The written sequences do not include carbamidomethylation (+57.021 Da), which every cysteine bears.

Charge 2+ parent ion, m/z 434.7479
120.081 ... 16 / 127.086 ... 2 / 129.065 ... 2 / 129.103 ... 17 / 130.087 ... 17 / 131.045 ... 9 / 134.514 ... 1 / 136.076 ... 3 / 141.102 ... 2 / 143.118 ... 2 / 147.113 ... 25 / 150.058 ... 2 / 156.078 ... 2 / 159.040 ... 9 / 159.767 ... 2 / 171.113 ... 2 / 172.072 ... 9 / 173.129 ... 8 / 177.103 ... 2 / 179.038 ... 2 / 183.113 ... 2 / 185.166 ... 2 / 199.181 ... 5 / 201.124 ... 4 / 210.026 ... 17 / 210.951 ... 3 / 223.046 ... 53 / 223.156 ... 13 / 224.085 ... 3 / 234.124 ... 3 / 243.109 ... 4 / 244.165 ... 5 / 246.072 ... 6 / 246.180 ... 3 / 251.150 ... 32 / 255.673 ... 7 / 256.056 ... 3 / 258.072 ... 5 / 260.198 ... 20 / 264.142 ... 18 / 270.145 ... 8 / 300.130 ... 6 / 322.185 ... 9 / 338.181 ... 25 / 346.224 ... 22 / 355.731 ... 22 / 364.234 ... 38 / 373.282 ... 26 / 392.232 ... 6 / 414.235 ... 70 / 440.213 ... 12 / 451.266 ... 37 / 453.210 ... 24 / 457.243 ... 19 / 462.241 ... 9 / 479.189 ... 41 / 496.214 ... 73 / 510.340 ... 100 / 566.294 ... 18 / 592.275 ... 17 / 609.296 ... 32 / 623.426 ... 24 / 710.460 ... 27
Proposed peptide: (carb)-DSLHLLK
Confidence in the match: favoured, 80%
Alternatives: another sequence or form, outside chance, 20%
Neutral mass: 867.481 Da
Assigned peaks: {"510.340": "y4+", "496.214": "b4+", "364.234": "internal LHL", "451.266": "internal SLHL", "609.296": "b5+", "710.460": "y6+", "373.282": "y3+", "147.113": "y1+", "338.181": "internal SLH", "623.426": "y5+", "355.731": "y6++", "260.198": "y2+", "130.087": "y1-NH3+", "129.103": "y1-H2O+", "159.040": "b1+", "131.045": "a1+", "255.673": "y4++", "246.072": "b2+"}

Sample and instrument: The analysed material came from Homo sapiens. The sample: clinical group: ovarian cancer metastasis; extract: ECM enrichment, urea solubilization, trypsin digest. The protease here was trypsin. Source instrument: Q Exactive.